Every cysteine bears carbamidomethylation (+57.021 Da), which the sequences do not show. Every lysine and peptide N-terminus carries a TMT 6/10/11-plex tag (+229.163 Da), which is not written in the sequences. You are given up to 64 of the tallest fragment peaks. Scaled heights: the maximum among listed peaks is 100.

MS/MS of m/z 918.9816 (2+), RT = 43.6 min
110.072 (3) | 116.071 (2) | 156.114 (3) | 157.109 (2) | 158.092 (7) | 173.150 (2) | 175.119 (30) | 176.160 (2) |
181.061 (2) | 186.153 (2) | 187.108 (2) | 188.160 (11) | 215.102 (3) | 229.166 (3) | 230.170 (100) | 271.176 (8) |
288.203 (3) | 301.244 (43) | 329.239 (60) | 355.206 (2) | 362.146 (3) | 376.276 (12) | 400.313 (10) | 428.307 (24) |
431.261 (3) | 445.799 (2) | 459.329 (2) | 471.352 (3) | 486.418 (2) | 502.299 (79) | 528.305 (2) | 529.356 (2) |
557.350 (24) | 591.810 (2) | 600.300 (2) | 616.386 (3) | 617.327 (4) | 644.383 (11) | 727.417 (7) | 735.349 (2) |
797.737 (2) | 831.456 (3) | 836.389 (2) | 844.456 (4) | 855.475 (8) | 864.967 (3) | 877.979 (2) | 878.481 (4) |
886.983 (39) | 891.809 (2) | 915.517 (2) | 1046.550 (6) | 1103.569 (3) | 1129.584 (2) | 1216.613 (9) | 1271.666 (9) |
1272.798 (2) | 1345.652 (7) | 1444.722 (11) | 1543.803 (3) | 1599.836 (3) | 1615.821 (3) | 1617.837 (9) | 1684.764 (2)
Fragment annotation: y1 at 175.119, y2 at 288.203, y3 at 431.261, y4 at 502.299, y5 at 617.327, y7 at 831.456, y9 at 1046.550, b1 at 329.239, b2 at 428.307, b3 at 557.350, b4 at 644.383, y1-H2O at 157.109, y1-NH3 at 158.092, y2-NH3 at 271.176, y5-NH3 at 600.300, y10-CH4SO at 1129.584, y11-CH4SO at 1216.613, y12-CH4SO at 1345.652, y13-CH4SO at 1444.722, b5-CH4SO at 727.417, b6-CH4SO at 855.475, b10-CH4SO at 1271.666, a1 at 301.244, a2 at 400.313, a3 at 529.356, a4 at 616.386, precursor-CH4SO++ at 886.983, internal AE(+14.02)-CO at 187.108, internal AE(+14.02) at 215.102, tag ion at 230.170
Proposed peptide: VVESM(+15.99)QSTLDAE(+14.02)IR
Confidence: 0.90
Mods: oxidation on M5 and methylation on E12
Elemental formula: C74[13C]4H134N19[15N]O28S
Monoisotopic mass: 1835.9502 Da
Error: -0.8 ppm
Share of listed intensity explained: 83%
Bonds covered: 11 of 13
Measured neutral mass: 1835.949 Da
Residues whose order the peaks leave open: Q6-S7, T8-L9

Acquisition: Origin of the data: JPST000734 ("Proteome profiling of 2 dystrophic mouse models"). The sample originates from Mus musculus. Sample conditions: strain: C57BL/6 background; material: tibialis anterior muscle; health: mixed: healthy and Duchenne muscular dystrophy models; time: 80 weeks of age; multiplexed genotypes: wild type, mdx, mdx52 (3 mice each); fraction: IEF fraction 15. enzyme=trypsin. These are HCD spectra acquired on Q Exactive.